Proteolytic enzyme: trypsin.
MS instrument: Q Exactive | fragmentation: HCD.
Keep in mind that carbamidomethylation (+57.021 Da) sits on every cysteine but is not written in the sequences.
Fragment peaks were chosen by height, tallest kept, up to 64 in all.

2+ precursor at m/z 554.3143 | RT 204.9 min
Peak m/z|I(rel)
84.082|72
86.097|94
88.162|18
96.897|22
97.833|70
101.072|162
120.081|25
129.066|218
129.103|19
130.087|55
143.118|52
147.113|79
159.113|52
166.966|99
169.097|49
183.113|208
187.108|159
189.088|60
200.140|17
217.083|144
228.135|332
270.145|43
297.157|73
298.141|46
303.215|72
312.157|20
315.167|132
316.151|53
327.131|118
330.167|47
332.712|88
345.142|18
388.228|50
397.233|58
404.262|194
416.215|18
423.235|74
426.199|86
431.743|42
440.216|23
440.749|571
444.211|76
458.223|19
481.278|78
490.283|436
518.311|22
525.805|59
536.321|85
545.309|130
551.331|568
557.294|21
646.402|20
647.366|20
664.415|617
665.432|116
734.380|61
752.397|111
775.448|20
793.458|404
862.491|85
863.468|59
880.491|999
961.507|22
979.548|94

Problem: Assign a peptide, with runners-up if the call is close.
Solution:
1. GAVSELFTRK: high, 99%

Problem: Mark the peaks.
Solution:
84.08,immonium K-NH3
86.10,immonium L/I
101.07,a2
120.08,immonium F
129.07,b2
129.10,y1-H2O
130.09,y1-NH3
147.11,y1
159.11,internal VS-CO
169.10,internal VS-H2O
187.11,internal VS
189.09,internal SE-CO
200.14,a3
217.08,internal SE
228.14,b3
297.16,b4-H2O
298.14,internal VSE-H2O
303.22,y2
312.16,internal SEL-H2O
315.17,b4
316.15,internal VSE
330.17,internal SEL
332.71,y5^2+
388.23,y6-H2O^2+
397.23,y6^2+
404.26,y3
416.22,a5
426.20,b5-H2O
431.74,y7-H2O^2+
440.75,y7^2+
444.21,b5
481.28,y8-H2O^2+
490.28,y8^2+
518.31,internal LFTR
525.81,y9^2+
545.31,precursor-H2O^2+
551.33,y4
557.29,b6
646.40,y5-H2O
664.42,y5
775.45,y6-H2O
793.46,y6
863.47,y7-NH3
880.49,y7
961.51,b9